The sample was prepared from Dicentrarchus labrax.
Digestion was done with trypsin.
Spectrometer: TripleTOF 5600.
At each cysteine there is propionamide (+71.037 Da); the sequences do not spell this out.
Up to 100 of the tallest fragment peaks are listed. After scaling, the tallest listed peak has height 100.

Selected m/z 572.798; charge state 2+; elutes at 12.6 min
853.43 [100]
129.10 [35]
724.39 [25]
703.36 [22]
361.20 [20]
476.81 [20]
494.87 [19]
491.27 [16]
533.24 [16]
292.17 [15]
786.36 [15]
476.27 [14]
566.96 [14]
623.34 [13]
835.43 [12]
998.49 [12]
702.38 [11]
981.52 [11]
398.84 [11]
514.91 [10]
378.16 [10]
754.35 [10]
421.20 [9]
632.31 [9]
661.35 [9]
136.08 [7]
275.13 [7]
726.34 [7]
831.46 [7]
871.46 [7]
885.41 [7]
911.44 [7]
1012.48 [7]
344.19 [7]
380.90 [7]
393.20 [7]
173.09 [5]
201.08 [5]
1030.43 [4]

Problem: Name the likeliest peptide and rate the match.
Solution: YKETFELSK [99%]

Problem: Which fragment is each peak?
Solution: 129.10 [y1-18] | 136.08 [Imm-Y] | 275.13 [b2-17] | 292.17 [b2] | 378.16 [ETF internal] | 421.20 [b3] | 476.27 [y4] | 491.27 [y8(2+)] | 623.34 [y5] | 724.39 [y6] | 835.43 [y7-18] | 853.43 [y7] | 911.44 [b7] | 981.52 [y8] | 998.49 [b8]

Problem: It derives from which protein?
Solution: Nebulin (NEB, A0A8C4F3W3), residues 4929 to 4937.

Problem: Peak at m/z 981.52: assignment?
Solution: Identity of m/z 981.52: y8 - the last 8 residues (KETFELSK), charge 1+.